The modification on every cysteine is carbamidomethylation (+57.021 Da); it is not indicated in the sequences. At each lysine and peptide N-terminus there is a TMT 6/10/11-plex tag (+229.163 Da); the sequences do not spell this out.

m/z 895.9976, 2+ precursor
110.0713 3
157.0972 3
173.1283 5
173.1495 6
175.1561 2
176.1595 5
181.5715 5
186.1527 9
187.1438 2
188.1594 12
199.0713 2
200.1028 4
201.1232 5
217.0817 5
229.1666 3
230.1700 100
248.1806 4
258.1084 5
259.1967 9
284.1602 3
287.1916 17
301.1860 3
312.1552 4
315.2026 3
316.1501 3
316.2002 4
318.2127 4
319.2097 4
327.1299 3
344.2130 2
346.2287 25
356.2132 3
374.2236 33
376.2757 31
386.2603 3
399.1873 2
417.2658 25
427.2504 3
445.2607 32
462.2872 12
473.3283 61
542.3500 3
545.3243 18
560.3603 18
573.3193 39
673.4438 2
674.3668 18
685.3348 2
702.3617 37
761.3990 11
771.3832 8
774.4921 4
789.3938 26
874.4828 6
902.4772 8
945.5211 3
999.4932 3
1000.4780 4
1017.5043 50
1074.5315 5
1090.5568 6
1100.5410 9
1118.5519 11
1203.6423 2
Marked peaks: y1+ +K 376.2757 | y2+ +P 473.3283 | y3+ +S 560.3603 | y4+ +I 673.4438 | y5+ +T 774.4921 | y8++ +SLD 545.3243 | b1+ +G 287.1916 | b2+ +S 374.2236 | b3+ +A 445.2607 | b4+ +Q 573.3193 | b5+ +E 702.3617 | b6+ +S 789.3938 | b7+ +L 902.4772 | b8+ +D 1017.5043 | b9+ +T 1118.5519 | y3-H2O+ 542.3500 | b2-H2O+ 356.2132 | b3-H2O+ 427.2504 | b5-NH3+ 685.3348 | b6-H2O+ 771.3832 | b8-H2O+ 999.4932 | b8-NH3+ 1000.4780 | b9-H2O+ 1100.5410 | a1+ 259.1967 | a2+ 346.2287 | a3+ 417.2658 | a5+ 674.3668 | a6+ 761.3990 | a7+ 874.4828 | a9+ 1090.5568 | int SL-CO 173.1283 | int ES-H2O 199.0713 | int AQ 200.1028 | int SL 201.1232 | int ES 217.0817 | int QE 258.1084 | int SLD 316.1501 | tag ion 230.1700
Candidates: {"GSAQESLDTISPK": "99%"}
Modifications: only the fixed ones
Calculated mass: 1789.9827 Da
Error: -1.2 ppm
Matched intensity: 85%
Observed mass: 1789.981 Da

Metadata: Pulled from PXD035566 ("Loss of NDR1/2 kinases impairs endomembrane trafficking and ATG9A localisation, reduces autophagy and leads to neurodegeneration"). Species of origin: Mus musculus. Digested with trypsin. For these measurements the instrument was Orbitrap Eclipse and fragmentation was done by HCD.